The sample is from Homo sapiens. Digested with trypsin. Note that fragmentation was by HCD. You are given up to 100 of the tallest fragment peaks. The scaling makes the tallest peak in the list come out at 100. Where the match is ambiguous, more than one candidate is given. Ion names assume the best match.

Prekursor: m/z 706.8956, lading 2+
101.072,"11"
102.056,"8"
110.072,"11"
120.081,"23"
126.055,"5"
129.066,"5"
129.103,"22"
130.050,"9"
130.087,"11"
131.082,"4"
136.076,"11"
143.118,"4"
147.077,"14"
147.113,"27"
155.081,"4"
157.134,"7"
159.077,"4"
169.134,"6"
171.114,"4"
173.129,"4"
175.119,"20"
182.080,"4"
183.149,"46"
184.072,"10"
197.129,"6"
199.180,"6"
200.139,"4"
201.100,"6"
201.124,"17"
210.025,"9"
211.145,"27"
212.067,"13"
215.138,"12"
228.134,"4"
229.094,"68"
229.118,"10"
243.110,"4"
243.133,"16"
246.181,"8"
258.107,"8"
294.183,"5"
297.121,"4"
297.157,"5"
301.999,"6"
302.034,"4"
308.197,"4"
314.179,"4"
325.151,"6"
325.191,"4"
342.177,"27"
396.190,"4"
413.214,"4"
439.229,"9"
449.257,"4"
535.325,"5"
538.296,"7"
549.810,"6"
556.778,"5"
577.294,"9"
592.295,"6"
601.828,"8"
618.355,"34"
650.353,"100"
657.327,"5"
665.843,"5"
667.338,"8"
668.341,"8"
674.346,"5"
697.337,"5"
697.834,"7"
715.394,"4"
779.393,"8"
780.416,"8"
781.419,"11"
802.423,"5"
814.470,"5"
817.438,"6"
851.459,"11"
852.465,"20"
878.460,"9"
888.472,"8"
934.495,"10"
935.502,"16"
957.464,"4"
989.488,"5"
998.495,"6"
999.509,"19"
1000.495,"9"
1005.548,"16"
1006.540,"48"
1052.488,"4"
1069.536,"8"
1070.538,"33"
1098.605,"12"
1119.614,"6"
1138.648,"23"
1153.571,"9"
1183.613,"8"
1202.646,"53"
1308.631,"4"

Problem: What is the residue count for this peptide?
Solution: It contains 13 residues.

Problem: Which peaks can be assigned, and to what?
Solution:
* 101.07 = Imm-Q
* 129.10 = y1-H2O+
* 130.09 = y1-NH3+
* 147.11 = y1+
* 183.15 = a2+
* 211.15 = b2+
* 246.18 = y2+
* 294.18 = int. PPV
* 308.20 = b3+
* 535.33 = b5+
* 601.83 = y11++
* 618.36 = y12-CH4SO++
* 650.35 = y12++
* 715.39 = y7-CH4SO+
* 779.39 = y7+
* 814.47 = y8-CH4SO+
* 852.47 = b8+
* 878.46 = y8+
* 1138.65 = y11-CH4SO+
* 1202.65 = y11+

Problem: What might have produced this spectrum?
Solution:
* LPPVQVAM[Oxidation]DSLVK (almost certain, 99%)
Another precursor seems to contribute: NNIAM[Oxidation]ALEVTYR [z=2] - y1+ 175.12, b2+ 229.09, b3+ 342.18, b4+ 413.21, y3+ 439.23, y4+ 538.30, y5+ 667.34, y7+ 851.46, y8+ 998.50, y9+ 1069.54